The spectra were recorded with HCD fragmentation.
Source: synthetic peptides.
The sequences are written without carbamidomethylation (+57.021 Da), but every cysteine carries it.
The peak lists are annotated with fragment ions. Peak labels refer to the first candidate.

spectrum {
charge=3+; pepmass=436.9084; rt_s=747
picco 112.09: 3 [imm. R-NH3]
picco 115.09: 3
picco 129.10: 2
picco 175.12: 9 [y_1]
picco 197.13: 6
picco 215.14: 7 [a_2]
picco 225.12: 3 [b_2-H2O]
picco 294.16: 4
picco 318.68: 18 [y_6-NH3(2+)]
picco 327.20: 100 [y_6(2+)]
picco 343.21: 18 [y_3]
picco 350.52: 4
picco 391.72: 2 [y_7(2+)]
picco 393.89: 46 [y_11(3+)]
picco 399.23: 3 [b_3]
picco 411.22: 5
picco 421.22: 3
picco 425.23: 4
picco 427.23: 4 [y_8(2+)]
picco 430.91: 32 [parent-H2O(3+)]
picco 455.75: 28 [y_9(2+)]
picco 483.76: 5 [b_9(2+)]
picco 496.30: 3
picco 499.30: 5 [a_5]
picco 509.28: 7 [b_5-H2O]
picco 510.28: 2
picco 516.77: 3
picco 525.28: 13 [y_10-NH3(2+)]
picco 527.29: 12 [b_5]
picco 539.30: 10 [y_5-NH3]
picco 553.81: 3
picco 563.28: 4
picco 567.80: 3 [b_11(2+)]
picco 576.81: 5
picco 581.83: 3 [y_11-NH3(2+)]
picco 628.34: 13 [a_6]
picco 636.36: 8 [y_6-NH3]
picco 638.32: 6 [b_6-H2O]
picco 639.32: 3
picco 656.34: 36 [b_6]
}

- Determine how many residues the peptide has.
  It has 12 residues.

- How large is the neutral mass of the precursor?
  Take the m/z, subtract 1.00728, multiply what remains by 3, and you get 1307.703 Da.

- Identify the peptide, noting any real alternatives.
  ELRGAEPGRPAR 99%